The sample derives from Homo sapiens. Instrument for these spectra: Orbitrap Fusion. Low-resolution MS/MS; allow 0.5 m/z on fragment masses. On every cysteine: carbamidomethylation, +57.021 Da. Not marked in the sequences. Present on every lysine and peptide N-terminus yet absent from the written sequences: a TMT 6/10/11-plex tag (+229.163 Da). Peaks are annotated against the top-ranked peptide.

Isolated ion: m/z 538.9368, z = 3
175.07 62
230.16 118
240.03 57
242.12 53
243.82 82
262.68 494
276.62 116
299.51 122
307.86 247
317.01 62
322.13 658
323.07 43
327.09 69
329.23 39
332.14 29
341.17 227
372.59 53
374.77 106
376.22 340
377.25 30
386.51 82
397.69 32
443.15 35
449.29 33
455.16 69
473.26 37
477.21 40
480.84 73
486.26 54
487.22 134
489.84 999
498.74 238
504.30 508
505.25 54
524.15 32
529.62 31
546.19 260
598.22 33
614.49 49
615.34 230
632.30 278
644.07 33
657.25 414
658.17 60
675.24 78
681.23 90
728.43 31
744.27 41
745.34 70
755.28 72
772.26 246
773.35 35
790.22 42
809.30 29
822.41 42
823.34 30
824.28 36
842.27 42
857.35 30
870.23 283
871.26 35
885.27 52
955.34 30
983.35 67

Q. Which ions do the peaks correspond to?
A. 322.13: b4-H3PO4(2+), 376.22: y1, 377.25: y1 13C, 386.51: b5-H3PO4(2+), 443.15: b6-H3PO4(2+), 477.21: b2, 487.22: y2-NH3, 504.30: y2, 505.25: y2 13C, 546.19: b3-H3PO4, 615.34: y3-NH3, 632.30: y3, 644.07: b3, 745.34: y4, 772.26: b5-H3PO4, 773.35: b5-H3PO4 13C, 870.23: b5, 871.26: b5 13C, 983.35: b6

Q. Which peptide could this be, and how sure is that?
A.
* SCS(ph)PELQQK	90%
* S(ph)CSPELQQK	10%

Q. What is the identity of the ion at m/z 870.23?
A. The peak at m/z 870.23 comes from b5, that is, the first 5 residues (SCSPE), charge 1+.

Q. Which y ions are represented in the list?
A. y1, y2, y3 and y4.